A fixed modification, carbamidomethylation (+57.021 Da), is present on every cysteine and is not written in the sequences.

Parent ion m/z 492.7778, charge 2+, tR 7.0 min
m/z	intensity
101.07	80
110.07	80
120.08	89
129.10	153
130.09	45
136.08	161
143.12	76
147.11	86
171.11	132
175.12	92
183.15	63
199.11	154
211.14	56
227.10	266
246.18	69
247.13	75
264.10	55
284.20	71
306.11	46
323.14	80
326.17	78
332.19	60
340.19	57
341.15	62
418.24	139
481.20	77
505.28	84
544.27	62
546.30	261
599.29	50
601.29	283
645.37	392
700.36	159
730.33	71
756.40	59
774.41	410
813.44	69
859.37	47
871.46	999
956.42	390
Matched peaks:
- y1 +R, 175.12
- y4 +GVS, 418.24
- y5 +Q, 546.30
- y6 +V, 645.37
- y7 +E, 774.41
- y8 +P, 871.46
- b2 +LP, 211.14
- b3 +E, 340.19
- y7-H2O, 756.40
- a2, 183.15
- internal-PE-CO, 199.11
- internal-PE, 227.10
- internal-PEV, 326.17
- Q immonium, 101.07
Hits:
1) LPEVQGVSR (almost certain, 99%)
Calculated monoisotopic mass: 983.5400 Da
Share of listed intensity explained: 54%
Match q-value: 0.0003
Order taken from the database: G6-S8

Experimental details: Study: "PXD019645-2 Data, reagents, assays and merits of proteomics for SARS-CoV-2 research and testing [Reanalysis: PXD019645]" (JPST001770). Proteolytic enzyme: trypsin. The instrument used was Orbitrap Fusion Lumos.